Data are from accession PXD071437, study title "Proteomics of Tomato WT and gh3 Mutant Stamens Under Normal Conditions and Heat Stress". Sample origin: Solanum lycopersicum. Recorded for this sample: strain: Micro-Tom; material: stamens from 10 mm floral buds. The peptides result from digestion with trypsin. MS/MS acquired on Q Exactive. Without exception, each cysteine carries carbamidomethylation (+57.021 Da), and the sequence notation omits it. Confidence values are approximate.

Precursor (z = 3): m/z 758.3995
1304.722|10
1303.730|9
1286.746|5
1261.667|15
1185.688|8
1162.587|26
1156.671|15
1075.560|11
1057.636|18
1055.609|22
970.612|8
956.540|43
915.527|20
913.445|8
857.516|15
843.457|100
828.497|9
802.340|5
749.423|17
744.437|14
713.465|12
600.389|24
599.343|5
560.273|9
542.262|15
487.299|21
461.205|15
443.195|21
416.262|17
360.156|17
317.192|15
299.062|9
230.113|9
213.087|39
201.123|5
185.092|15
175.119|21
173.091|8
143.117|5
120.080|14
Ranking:
- TALELACPGVVSCSDILAVAAR: 90%
Molecular formula: C96H165N27O32S2
Calculated mass: 2272.1555 Da
Precursor mass error: +9.3 ppm
Protein match: Peroxidase (LOC101244246, A0A3Q7F8E3)
Location: 110-131
Protein's organism: Solanum lycopersicum
Measured neutral mass: 2272.177 Da
Residues whose order the peaks leave open: T1-A2, L3-A6, C7-G9
Fragment ions: 175.119 (y1+ +R); 317.192 (y3+ +AA); 416.262 (y4+ +V); 487.299 (y5+ +A); 600.389 (y6+ +L); 713.465 (y7+ +I); 828.497 (y8+ +D); 915.527 (y9+ +S); 1075.560 (y10+ +C); 1162.587 (y11+ +S); 1261.667 (y12+ +V); 173.091 (b2+ +TA); 599.343 (b6+); 913.445 (b9+ +CPG)